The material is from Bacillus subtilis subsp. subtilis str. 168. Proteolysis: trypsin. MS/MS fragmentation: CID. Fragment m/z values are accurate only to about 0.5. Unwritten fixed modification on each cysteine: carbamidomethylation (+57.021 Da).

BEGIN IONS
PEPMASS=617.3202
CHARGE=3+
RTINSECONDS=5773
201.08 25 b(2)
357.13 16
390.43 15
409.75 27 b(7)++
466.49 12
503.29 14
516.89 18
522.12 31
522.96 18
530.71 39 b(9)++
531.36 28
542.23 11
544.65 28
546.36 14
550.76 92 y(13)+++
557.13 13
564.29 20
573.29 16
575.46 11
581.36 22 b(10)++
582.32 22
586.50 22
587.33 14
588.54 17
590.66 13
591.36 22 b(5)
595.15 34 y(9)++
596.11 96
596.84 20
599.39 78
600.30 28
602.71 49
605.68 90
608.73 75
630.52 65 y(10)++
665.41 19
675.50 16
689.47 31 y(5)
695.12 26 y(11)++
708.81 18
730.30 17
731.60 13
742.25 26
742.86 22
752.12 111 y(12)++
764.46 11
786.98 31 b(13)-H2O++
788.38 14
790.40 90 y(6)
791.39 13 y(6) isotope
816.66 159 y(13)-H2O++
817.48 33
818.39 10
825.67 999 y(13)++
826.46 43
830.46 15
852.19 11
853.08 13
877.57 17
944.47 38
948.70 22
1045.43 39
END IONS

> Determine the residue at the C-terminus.
K = lysine.

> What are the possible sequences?
SIFNEARLETWNELK
Confidence: firm

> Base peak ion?
The ion y(13)++ accounts for m/z 825.67: the last 13 residues (FNEARLETWNELK), charge 2+.